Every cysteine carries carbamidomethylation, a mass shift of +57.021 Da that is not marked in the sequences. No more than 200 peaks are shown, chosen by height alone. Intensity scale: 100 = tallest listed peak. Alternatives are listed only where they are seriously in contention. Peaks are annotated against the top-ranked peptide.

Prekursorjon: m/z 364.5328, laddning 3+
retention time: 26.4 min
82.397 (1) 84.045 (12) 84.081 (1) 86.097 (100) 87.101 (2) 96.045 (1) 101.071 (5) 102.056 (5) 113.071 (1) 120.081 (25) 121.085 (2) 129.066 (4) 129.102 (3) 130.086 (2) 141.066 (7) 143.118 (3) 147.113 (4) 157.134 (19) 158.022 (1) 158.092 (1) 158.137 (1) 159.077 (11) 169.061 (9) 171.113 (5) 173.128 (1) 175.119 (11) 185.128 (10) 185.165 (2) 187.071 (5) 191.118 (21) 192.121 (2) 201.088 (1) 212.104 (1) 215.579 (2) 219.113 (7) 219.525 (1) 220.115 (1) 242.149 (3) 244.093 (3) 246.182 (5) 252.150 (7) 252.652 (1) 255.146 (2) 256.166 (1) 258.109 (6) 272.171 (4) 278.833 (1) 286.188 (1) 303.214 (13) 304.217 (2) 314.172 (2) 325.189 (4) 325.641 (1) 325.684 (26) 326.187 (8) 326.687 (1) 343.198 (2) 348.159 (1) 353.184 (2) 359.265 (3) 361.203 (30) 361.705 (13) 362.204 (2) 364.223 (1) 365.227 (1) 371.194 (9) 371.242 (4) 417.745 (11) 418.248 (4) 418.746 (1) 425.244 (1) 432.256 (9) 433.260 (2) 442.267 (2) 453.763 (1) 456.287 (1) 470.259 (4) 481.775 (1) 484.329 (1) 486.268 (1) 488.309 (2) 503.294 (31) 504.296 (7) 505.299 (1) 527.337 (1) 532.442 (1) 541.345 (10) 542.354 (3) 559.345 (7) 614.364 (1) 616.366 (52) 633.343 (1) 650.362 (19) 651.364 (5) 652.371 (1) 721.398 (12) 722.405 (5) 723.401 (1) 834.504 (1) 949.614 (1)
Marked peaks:
  84.045 imm E-H2O
  84.081 imm K-NH3
  86.097 imm L/I
  87.101 imm L/I M+1
  101.071 int(GA-CO)
  102.056 a1
  120.081 imm F
  121.085 imm F M+1
  129.066 int(GA)
  157.134 int(AL-CO)
  158.092 y1-NH3
  158.137 int(AL-CO) M+1
  159.077 a2
  169.061 b2-H2O
  175.119 y1
  185.128 int(AL)
  187.071 b2
  191.118 int(AF-CO)
  192.121 int(AF-CO) M+1
  201.088 int(AE)
  219.113 int(AF)
  220.115 int(AF) M+1
  252.150 y4++
  252.652 y4++ M+1
  256.166 int(ALA)
  258.109 b3
  278.833 y7+++
  286.188 y2-NH3
  303.214 y2
  304.217 y2 M+1
  325.684 y5++
  326.187 y5++ M+1
  326.687 y5++ M+2
  343.198 a4
  353.184 b4-H2O
  361.203 y6++
  361.705 y6++ M+1
  362.204 y6++ M+2
  371.194 b4
  417.745 y7++
  418.248 y7++ M+1
  418.746 y7++ M+2
  432.256 y3
  433.260 y3 M+1
  481.775 y9++
  486.268 y4-NH3
  503.294 y4
  504.296 y4 M+1
  505.299 y4 M+2
  650.362 y5
  651.364 y5 M+1
  652.371 y5 M+2
  721.398 y6
  722.405 y6 M+1
Possible peptides:
1) EGALAFAEKR	0.99
PTMs: none | Elemental formula: C48H78N14O15 | Mass error: -0.5 ppm | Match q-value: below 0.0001 | Organism: Frankia alni | Observed mass: 1090.577 Da | Order taken from the database: none
Apparently also in the isolation window: IGAELVK (2+), giving y1 147.113, b2 171.113, b3 242.149, y2 246.182, y3 359.265, y4 488.309, y5 559.345, y6 616.366

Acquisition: Sample origin: Frankia alni ACN14a. Sample details: strain: ACN14a. Peptides were produced with trypsin as the protease. Instrument used: Q Exactive.